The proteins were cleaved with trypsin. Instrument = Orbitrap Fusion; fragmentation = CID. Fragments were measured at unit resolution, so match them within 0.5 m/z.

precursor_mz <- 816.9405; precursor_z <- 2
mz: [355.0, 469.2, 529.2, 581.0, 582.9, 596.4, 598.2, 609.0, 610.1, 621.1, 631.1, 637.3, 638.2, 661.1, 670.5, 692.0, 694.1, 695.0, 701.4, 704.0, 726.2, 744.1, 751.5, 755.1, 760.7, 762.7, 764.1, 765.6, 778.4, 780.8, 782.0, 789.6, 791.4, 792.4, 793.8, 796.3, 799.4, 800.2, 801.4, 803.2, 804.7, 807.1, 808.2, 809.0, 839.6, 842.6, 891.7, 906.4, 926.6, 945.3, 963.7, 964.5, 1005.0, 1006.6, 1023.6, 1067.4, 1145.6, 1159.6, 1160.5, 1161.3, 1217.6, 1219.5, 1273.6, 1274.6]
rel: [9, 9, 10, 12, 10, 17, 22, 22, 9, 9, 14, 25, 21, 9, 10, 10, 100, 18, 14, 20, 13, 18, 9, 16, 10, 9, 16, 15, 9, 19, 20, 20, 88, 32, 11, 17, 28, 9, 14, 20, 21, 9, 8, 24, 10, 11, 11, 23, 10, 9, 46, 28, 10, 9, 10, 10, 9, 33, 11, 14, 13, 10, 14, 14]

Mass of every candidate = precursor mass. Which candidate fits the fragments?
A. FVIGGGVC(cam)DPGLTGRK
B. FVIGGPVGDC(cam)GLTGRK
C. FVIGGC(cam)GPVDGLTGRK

B; FVIGGPVGDC(cam)GLTGRK. The matched b and y ions number 7 for A, 12 for B and 7 for C.

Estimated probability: 0.99
Fragment annotation:
y7 791.4
y8 906.4
y9 963.7
y11 1159.6
y12^2+ 609.0
y14^2+ 694.1
b7 670.5
b9 842.6
y13 or b13 1273.6
y7 13C 792.4
y9 13C 964.5
y11 13C 1160.5